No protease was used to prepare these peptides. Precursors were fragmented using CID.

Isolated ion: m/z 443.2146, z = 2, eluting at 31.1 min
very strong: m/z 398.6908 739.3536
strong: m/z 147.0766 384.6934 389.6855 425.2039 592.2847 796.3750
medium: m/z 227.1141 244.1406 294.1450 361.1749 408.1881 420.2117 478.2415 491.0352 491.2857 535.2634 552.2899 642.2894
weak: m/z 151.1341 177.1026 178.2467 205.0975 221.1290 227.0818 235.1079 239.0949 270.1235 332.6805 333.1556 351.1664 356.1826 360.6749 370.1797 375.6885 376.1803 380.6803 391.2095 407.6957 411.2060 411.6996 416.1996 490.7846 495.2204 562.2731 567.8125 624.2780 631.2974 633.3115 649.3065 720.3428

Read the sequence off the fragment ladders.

Converting the precursor at m/z 443.2146 (2+) to neutral mass gives 884.415 Da.

y series, read from the C-terminus, beginning at water plus a proton (19.018):
y ion 147.0766: +128.0588 = perhaps Q, or A + G (order unknown)
y ion 294.1450: +147.0684 = F
y ion 351.1664: +57.0214 = G
y ion 408.1881: +57.0217 = G
y ion 495.2204: +87.0323 = S
y ion 642.2894: +147.0690 = F
Beyond the last y ion, up to the whole peptide (MH+): 243.13 = perhaps D + K, or R + S (order unknown)

The b series goes from the N-terminus, and its starting value is a proton (1.007):
b2 244.1406: +243.1333 = perhaps D + K, or R + S (order unknown)
b3 391.2095: +147.0689 = F
b4 478.2415: +87.0320 = S
b5 535.2634: +57.0219 = G
b6 592.2847: +57.0213 = G
b7 739.3536: +147.0689 = F
b8 796.3750: +57.0214 = G
Whole peptide (MH+, less water) minus the last b ion: 71.04 = A

Combined: (243.1333 Da)FSGGFGA. These steps give only the mass of each gap.

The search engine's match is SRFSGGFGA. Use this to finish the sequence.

SR accounts for the 243.1333 gap (calc. 243.133).
Whole peptide: calculated 884.414 Da, measured 884.415.

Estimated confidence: firm
Ion assignments:
147.08 → y2
177.10 → int GF-CO
205.10 → int GF
227.11 → b2-NH3
235.11 → int FS
244.14 → b2
294.15 → y3
333.16 → y4-H2O
351.17 → y4
361.17 → b7-H2O^2
370.18 → b7^2
389.69 → b8-H2O^2
391.21 → b3
398.69 → b8^2
408.19 → y5
478.24 → b4
495.22 → y6
535.26 → b5
592.28 → b6
624.28 → y7-H2O
642.29 → y7
739.35 → b7
796.38 → b8